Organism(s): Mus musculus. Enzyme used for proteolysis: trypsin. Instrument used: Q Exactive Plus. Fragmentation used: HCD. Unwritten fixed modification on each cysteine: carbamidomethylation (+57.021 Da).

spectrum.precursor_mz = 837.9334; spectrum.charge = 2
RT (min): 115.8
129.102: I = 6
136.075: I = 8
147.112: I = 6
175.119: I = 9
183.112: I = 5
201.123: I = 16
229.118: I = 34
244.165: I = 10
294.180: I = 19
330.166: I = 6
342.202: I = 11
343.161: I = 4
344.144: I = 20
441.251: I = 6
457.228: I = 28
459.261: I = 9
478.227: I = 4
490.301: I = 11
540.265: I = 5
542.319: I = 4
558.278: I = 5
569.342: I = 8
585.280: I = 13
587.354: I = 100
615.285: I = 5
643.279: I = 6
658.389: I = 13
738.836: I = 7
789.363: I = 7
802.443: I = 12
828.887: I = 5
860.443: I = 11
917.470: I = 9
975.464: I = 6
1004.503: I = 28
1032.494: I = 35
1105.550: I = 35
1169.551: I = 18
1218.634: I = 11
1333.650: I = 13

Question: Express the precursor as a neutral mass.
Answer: Applying (m/z − 1.00728) × 2 yields 1673.852 Da.

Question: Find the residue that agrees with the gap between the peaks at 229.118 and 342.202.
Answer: They sit 113.084 apart, and that matches leucine or isoleucine (L/I) (residue mass 113.084).

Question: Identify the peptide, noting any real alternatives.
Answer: LDLDLTSDSQPPVFK - 99%

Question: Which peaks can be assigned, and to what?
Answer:
147.11: y1
294.18: y2
490.30: y4
587.35: y5
802.44: y7
917.47: y8
1004.50: y9
1105.55: y10
1218.63: y11
1333.65: y12
229.12: b2
342.20: b3
457.23: b4
129.10: y1-18
201.12: a2
330.17: internal-DLT
344.14: internal-DLD
441.25: internal-PPVF